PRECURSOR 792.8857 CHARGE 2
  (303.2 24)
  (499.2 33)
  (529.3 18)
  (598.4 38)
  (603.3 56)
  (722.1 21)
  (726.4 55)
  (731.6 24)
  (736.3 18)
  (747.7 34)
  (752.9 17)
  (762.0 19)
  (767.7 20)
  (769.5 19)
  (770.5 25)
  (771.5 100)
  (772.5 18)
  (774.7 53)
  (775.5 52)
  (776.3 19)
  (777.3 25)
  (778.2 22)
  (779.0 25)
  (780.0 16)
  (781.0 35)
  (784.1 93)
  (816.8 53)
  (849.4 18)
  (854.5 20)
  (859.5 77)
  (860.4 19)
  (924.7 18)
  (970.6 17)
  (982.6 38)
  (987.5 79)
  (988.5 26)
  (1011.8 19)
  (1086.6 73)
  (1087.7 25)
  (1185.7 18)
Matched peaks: 303.2 is y3, 603.3 is y6, 731.6 is y7, 859.5 is y9, 987.5 is y10, 1086.6 is y11, 1185.7 is y12, 722.1 is y15^2+, 499.2 is b6, 598.4 is b7, 726.4 is b8, 854.5 is b10, 982.6 is b11, 529.3 is y5-NH3, 769.5 is a9, 784.1 is precursor-H2O^2+, 860.4 is y9 isotope, 988.5 is y10 isotope, 1087.7 is y11 isotope
Likeliest peptide: AAAGEVVQAGQGQDGAR
Conf.: 99%
Next best: n/a
Mass error: -5.3 ppm
Cleavages seen: 8 of 16
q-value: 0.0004
Residues whose order the peaks leave open: A3-E5, A9-G10, G12-D14, G15-R17

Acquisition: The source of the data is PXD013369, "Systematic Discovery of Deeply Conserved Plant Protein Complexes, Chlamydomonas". The specimen is from Chlamydomonas reinhardtii. Recorded for this sample: run type: fraction series; strain: UTEX 2337 (cell wall-less); material: whole cells; extract: nuclear extract (CelLytic PN kit); method: size exclusion fractionation (BioSep-SEC-s4000), Orbitrap Fusion; fraction: 34. Proteins were cut into peptides with trypsin. MS2 resolution: low (0.5 m/z tolerance).